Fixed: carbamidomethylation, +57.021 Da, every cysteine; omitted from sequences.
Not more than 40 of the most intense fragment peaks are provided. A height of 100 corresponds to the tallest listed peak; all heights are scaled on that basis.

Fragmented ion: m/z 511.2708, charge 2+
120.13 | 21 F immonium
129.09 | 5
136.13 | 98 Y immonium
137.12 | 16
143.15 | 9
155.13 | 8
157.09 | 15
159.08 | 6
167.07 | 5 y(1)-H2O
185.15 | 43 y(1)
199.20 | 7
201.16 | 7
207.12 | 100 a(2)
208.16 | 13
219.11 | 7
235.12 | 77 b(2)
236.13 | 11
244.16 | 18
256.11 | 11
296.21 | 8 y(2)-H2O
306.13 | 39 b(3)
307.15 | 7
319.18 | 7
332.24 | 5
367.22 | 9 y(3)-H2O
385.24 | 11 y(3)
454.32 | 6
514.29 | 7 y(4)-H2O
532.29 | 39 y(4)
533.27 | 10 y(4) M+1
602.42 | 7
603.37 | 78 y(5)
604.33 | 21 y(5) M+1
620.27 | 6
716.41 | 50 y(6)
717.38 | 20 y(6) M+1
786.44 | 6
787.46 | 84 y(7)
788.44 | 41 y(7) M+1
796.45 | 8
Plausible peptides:
1. AYALAFAER(+10.01) (99%)
Modified residues: a heavy SILAC label on R9
Formula: C41[13C]6H70N8[15N]4O13
Monoisotopic mass: 1020.5268 Da
Intensity explained: 81%
Source protein: Peroxisomal multifunctional enzyme type 2 (HSD17B4, P51659)
Residues: 24-32
Species: Homo sapiens
Neutral mass: 1020.527 Da

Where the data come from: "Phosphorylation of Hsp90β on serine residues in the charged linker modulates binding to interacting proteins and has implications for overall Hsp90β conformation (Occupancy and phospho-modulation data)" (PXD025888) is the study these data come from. Source organism: Homo sapiens. The mass spectrometer used for acquisition was Orbitrap Fusion. Expect fragment mass errors of up to 0.5 m/z.